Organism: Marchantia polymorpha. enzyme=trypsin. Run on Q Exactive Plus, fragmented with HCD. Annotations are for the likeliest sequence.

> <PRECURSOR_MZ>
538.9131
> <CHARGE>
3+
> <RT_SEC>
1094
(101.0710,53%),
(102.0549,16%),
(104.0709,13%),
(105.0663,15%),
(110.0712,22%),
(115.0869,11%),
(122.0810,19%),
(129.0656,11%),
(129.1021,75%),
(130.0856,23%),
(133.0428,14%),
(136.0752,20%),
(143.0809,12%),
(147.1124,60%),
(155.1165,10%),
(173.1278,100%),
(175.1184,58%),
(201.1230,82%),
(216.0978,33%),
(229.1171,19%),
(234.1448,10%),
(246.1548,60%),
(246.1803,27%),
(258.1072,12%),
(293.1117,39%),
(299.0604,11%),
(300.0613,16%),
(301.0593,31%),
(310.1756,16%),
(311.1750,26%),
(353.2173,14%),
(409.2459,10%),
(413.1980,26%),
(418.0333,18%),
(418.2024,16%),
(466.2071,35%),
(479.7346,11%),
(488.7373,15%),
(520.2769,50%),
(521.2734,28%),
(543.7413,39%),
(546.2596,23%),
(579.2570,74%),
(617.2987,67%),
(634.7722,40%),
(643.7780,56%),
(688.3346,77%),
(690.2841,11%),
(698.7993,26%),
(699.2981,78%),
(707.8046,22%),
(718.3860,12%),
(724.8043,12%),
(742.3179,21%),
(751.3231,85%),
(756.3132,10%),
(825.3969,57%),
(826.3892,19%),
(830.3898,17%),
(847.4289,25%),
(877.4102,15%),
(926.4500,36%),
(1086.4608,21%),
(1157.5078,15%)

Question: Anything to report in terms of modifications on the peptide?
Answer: Yes, this peptide carries carbamidomethylation on C6.

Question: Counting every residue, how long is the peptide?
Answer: Peptide length = 14 residues.

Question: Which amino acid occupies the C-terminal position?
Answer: Arginine, i.e. R.

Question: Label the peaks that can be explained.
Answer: 101.0710 -> imm. Q; 102.0549 -> imm. E; 110.0712 -> imm. H; 115.0869 -> internal AA-28; 133.0428 -> imm. C(cam); 143.0809 -> internal AA; 173.1278 -> a2; 175.1184 -> y1; 201.1230 -> b2; 216.0978 -> internal SQ; 258.1072 -> internal QE; 311.1750 -> b3-18; 413.1980 -> y7^2; 418.2024 -> y3; 543.7413 -> y9^2; 546.2596 -> y4; 579.2570 -> y10^2; 617.2987 -> y5; 634.7722 -> y11-18^2; 643.7780 -> y11^2; 688.3346 -> y6; 698.7993 -> y12-18^2; 699.2981 -> y12-17^2; 707.8046 -> y12^2; 742.3179 -> y13-18^2; 751.3231 -> y13^2; 825.3969 -> y7; 926.4500 -> y8; 1086.4608 -> y9; 1157.5078 -> y10

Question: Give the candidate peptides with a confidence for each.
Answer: LSQEAC(cam)THAAQNER
ID confidence: 99%
Alternative assignments: -

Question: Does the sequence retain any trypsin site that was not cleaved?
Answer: None present.

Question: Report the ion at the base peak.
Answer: The peak at m/z 173.1278 is the ion a2, which here means the first 2 residues (LS), charge 1+, minus CO.

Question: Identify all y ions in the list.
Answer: y1, y3, y4, y5, y6, y7, y8, y9, y10, y11, y12 and y13.